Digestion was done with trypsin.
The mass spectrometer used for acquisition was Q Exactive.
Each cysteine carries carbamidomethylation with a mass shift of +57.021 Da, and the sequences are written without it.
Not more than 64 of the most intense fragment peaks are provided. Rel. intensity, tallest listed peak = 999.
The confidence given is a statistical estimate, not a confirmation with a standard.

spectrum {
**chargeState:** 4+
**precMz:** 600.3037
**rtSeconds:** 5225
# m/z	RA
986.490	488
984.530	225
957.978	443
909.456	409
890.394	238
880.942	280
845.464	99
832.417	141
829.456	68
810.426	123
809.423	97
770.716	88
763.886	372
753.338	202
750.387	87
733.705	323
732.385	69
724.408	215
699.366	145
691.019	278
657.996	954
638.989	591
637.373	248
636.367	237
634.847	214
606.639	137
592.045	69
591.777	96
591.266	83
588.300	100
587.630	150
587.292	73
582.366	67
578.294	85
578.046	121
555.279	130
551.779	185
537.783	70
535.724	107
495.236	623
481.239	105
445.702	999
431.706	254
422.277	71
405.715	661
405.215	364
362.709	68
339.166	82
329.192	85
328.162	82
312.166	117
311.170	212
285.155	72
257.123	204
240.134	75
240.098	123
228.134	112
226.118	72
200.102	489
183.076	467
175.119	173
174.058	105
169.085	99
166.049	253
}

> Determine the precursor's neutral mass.
2397.186 Da, from (m/z − 1.00728) × 4.

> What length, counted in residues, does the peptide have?
Number of residues: 23.

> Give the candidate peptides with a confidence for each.
AQGAVGPGPHEEQRPYPQGLPGR
Match probability: 99%

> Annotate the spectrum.
y1+ at 175.119, b2-NH3+ at 183.076, b2+ at 200.102, int. PQ at 226.118, int. GAV at 228.134, b3-NH3+ at 240.098, b3+ at 257.123, int. GAVG at 285.155, int. VGPG at 311.170, y3-NH3+ at 312.166, b4+ at 328.162, y3+ at 329.192, y7++ at 362.709, y14+++ at 555.279, y15+++ at 587.630, y16+++ at 606.639, y11++ at 634.847, y17+++ at 638.989, y18+++ at 657.996, y19+++ at 691.019, y12++ at 699.366, y7+ at 724.408, y21+++ at 733.705, y13++ at 763.886, y14++ at 832.417, y15++ at 880.942, y16++ at 909.456, y17++ at 957.978, y9+ at 984.530, y18++ at 986.490

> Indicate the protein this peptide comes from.
Zinc finger piccolo-type domain-containing protein (EGK_11633, G7MIM0, Macaca mulatta), residues 1973 to 1995 (shared; other genes: 1).

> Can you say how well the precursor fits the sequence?
Calculation gives m/z 600.3057, hence an error of -3.4 ppm.